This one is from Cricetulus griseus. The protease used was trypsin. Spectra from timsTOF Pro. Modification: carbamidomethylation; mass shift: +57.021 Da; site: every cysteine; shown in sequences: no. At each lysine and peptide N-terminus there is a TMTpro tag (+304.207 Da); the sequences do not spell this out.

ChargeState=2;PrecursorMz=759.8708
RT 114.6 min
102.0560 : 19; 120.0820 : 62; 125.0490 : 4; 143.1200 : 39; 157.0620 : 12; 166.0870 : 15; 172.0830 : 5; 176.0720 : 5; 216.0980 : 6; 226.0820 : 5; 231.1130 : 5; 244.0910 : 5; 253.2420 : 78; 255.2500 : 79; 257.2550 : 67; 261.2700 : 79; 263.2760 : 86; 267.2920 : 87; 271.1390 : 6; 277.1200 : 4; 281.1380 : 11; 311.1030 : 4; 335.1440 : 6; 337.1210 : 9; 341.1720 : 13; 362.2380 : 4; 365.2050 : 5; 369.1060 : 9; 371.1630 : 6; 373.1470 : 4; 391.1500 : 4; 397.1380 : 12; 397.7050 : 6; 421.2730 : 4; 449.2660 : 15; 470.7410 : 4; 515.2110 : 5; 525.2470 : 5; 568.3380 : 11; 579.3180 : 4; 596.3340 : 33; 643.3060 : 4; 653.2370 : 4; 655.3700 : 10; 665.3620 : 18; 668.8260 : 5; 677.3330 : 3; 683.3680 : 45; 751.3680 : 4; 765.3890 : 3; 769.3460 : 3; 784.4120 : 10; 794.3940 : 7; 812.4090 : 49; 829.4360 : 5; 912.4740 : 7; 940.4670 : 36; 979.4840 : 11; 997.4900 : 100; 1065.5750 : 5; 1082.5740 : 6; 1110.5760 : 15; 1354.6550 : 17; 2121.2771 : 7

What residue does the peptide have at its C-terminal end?
Residue: phenylalanine (F).

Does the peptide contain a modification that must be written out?
The answer is no.

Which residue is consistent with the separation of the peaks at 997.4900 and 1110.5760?
Here the gap is 113.0860, a match for leucine or isoleucine (L/I) with its residue mass of 113.0841.

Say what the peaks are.
102.0560  immonium E
120.0820  immonium F
166.0870  y1
277.1200  y2-H2O
362.2380  b1
421.2730  a2
449.2660  b2
568.3380  a3
596.3340  b3
655.3700  a4
665.3620  b4-H2O
683.3680  b4
751.3680  precursor-NH3++
784.4120  a5
794.3940  b5-H2O
812.4090  b5
912.4740  a6
940.4670  b6
979.4840  b7-H2O
997.4900  b7
1082.5740  a8
1110.5760  b8

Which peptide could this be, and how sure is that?
GSFSEQGINEF
Certainty: 0.99

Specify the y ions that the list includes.
y1.

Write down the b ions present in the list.
b1, b2, b3, b4, b5, b6, b7 and b8.